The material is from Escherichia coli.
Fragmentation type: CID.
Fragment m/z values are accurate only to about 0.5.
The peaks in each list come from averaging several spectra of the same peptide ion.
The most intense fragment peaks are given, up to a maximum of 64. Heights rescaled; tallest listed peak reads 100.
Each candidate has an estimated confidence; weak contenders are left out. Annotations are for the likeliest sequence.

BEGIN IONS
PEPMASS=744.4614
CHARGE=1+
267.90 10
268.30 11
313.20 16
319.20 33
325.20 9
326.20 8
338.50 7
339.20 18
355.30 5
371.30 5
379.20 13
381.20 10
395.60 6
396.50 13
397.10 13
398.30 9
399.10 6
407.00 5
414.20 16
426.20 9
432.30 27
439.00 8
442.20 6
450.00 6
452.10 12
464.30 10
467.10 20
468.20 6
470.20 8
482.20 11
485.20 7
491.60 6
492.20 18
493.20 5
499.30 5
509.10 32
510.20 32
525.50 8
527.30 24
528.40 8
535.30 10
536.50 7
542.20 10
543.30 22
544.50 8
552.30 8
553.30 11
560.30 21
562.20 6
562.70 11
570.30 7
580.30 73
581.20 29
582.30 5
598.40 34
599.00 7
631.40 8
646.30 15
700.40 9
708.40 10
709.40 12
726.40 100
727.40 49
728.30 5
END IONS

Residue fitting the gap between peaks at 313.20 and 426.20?
That is a gap of 113.00, so it matches leucine or isoleucine (L/I) (residue mass 113.08).

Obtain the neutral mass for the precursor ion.
Take the m/z, subtract 1.00728, multiply what remains by 1, and you get 743.454 Da.

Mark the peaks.
319.20 (y3+); 432.30 (y4+); 560.30 (y5+); 313.20 (b3+); 426.20 (b4+); 527.30 (b5+); 598.40 (b6+); 580.30 (b6-H2O+); 726.40 (p-H2O+); 528.40 (b5+ M+1); 581.20 (b6-H2O+ M+1)

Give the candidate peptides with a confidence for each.
LAQLTAK
Assignment confidence: 0.99
Next best: none close